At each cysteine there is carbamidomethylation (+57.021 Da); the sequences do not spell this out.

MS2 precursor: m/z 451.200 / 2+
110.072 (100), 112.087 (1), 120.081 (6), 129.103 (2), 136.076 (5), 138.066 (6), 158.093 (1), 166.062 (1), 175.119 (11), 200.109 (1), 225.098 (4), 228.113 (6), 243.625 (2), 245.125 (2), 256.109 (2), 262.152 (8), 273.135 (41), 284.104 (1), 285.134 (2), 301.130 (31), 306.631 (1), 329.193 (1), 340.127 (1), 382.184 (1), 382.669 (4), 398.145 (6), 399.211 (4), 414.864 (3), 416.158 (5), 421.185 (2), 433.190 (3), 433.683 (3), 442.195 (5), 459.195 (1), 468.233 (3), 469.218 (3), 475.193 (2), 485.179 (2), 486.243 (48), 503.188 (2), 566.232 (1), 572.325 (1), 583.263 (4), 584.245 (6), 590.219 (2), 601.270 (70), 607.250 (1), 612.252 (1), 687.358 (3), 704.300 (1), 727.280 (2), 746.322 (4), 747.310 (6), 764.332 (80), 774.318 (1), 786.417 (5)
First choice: HYDSHSR (confidence 0.99)
Calculated monoisotopic mass: 900.3838 Da
Explained intensity: 88%
Source protein: Sentrin-specific protease 8 (SENP8, Q96LD8)
Taxon: Homo sapiens
Observed mass: 900.385 Da
Ion assignments: 175.119 [y1] | 262.152 [y2] | 399.211 [y3] | 486.243 [y4] | 243.625 [y4^2] | 601.270 [y5] | 764.332 [y6] | 382.669 [y6^2] | 301.130 [b2] | 416.158 [b3] | 503.188 [b4] | 727.280 [b6] | 158.093 [y1-17] | 245.125 [y2-17] | 382.184 [y3-17] | 468.233 [y4-18] | 469.218 [y4-17] | 583.263 [y5-18] | 584.245 [y5-17] | 746.322 [y6-18] | 747.310 [y6-17] | 398.145 [b3-18] | 485.179 [b4-18] | 273.135 [a2] | 475.193 [a4] | 442.195 [prec-18^2] | 225.098 [int SH] | 340.127 [int DSH] | 110.072 [immonium H] | 112.087 [immonium R-17] | 136.076 [immonium Y]

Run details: This one is from Homo sapiens. Fragmentation | HCD.